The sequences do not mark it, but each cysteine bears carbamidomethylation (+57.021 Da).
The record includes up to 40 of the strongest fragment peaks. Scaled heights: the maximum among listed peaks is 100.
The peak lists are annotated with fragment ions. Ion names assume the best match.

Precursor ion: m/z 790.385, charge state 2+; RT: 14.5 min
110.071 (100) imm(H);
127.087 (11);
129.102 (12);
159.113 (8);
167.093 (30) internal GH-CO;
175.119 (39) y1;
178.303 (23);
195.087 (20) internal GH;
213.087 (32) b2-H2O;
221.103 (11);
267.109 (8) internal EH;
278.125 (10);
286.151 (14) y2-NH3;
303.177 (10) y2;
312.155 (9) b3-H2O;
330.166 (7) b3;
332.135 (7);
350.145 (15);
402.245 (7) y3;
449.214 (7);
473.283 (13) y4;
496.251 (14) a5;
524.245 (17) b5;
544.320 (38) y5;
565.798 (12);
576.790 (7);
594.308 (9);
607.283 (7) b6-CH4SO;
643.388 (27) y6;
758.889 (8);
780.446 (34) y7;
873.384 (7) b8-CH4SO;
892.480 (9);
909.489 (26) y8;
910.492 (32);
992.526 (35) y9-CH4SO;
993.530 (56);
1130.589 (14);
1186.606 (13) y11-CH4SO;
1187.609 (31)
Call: (+42.01)-TSVGHM(+15.99)EHVAAVQR (0.99)
Elemental formula: C65H106N22O22S
Calculated mass: 1578.7573 Da
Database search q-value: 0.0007
From protein: Vacuolar proton pump subunit B (O3P69_012362, A0A168SAB3)
Protein's organism: Scylla paramamosain
Neutral mass: 1578.755 Da
Stretches of unproven order: T1-V3, G4-H5

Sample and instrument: Sample: Scylla paramamosain. Digested with trypsin. For these measurements the instrument was Orbitrap Fusion Lumos and fragmentation was done by HCD.